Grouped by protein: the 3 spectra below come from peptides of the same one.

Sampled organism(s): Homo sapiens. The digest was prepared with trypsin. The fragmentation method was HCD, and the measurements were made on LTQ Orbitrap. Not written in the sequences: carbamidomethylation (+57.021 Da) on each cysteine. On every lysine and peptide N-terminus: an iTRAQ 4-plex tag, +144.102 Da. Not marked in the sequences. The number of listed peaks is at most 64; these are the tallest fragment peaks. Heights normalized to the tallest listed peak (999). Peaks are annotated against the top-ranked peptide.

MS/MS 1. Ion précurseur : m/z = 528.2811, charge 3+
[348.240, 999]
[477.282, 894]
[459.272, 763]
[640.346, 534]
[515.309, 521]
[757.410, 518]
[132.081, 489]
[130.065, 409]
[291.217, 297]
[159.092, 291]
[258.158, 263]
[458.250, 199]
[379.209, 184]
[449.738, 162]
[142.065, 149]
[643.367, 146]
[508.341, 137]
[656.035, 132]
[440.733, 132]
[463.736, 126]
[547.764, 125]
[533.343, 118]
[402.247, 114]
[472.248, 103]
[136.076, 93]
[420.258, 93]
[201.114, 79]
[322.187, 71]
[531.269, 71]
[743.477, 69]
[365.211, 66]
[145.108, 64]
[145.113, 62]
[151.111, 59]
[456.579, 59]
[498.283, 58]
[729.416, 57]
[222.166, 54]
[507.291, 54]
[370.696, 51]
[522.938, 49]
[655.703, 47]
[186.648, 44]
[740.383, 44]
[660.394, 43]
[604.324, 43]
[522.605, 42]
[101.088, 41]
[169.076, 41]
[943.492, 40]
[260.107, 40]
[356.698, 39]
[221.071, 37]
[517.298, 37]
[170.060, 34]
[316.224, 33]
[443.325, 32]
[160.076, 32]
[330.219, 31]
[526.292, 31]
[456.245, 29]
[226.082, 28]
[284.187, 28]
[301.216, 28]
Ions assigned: 291.217 y1 +K | 348.240 y2 +G | 477.282 y3 +E | 640.346 y4 +Y | 301.216 b1 +R | 151.111 b1^2+ | 515.309 b3 +VD | 258.158 b3^2+ | 643.367 b4 +Q | 322.187 b4^2+ | 757.410 b5 +N | 379.209 b5^2+ | 943.492 b6 +W | 472.248 b6^2+ | 459.272 y3-H2O | 498.283 b3-NH3 | 740.383 b5-NH3 | 370.696 b5-NH3^2+ | 463.736 b6-NH3^2+ | 729.416 a5 | 522.605 precursor-NH3^3+ | 136.076 Imm-Y | 159.092 Imm-W | 522.938 precursor-NH3^3+ isotope
ID: RVDQNWYEGK, 99%

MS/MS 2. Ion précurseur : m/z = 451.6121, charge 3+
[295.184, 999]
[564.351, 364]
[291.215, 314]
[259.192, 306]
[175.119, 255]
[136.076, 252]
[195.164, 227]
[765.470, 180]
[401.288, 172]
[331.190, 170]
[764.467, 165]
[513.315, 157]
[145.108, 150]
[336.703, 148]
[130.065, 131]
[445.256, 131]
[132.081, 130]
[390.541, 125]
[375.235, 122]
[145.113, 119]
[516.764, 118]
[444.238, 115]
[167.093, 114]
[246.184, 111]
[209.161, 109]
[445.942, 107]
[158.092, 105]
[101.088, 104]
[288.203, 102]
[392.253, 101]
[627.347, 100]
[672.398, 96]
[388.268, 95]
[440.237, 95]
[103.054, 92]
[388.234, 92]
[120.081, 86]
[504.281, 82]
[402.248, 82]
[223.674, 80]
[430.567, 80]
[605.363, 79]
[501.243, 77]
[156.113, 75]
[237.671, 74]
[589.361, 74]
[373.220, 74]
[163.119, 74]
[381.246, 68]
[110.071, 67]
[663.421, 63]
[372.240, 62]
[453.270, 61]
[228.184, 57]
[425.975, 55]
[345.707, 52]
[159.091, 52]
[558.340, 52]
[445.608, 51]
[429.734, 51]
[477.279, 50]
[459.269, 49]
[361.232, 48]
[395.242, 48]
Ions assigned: 175.119 y1 +R | 288.203 y2 +L | 401.288 y3 +I | 564.351 y4 +Y | 663.421 y5 +V | 764.467 y6 +T | 237.671 b2^2+ +KG | 589.361 b3 +D | 295.184 b3^2+ | 345.707 b4^2+ +T | 395.242 b5^2+ +V | 158.092 y1-NH3 | 672.398 b4-H2O | 336.703 b4-H2O^2+ | 445.608 precursor-H2O^3+ | 445.942 precursor-NH3^3+ | 136.076 Imm-Y
ID: KGDTVYILR, 90%

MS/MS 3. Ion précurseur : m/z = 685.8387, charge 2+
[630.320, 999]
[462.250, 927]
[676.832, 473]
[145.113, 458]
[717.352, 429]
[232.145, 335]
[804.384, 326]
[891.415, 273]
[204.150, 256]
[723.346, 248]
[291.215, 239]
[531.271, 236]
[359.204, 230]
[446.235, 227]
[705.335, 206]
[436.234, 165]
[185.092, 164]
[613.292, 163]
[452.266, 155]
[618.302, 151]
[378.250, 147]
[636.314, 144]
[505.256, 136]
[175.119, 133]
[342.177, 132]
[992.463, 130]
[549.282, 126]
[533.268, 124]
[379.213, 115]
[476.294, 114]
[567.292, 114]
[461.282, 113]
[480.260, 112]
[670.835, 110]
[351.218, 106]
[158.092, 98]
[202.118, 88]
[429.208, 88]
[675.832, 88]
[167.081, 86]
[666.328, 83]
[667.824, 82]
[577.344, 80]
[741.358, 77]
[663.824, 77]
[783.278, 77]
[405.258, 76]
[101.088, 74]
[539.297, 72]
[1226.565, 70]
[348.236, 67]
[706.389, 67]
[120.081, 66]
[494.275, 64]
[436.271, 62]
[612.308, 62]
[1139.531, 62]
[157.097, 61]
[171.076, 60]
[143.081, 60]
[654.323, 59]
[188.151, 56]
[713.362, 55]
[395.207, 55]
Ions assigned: 175.119 y1 +R | 359.204 y3 +PS | 446.235 y4 +S | 533.268 y5 +S | 630.320 y6 +P | 717.352 y7 +S | 804.384 y8 +S | 891.415 y9 +S | 992.463 y10 +T | 1139.531 y11 +F | 379.213 b2 +SF | 480.260 b3 +T | 567.292 b4 +S | 654.323 b5 +S | 741.358 b6 +S | 158.092 y1-NH3 | 342.177 y3-NH3 | 429.208 y4-NH3 | 612.308 y6-H2O | 613.292 y6-NH3 | 462.250 b3-H2O | 549.282 b4-H2O | 636.314 b5-H2O | 723.346 b6-H2O | 351.218 a2 | 452.266 a3 | 539.297 a4 | 713.362 a6 | 676.832 precursor-H2O^2+ | 157.097 internal-SP-CO | 167.081 internal-SP-H2O | 185.092 internal-SP | 120.081 Imm-F
ID: SFTSSSPSSPSR, 99%

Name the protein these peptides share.
Sorbin and SH3 domain-containing protein 2 (SORBS2, O94875).

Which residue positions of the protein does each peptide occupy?
SFTSSSPSSPSR (294-305), KGDTVYILR (886-894), RVDQNWYEGK (970-979).

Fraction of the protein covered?
The peptides cover 31 of the 1100 residues, i.e. 3%.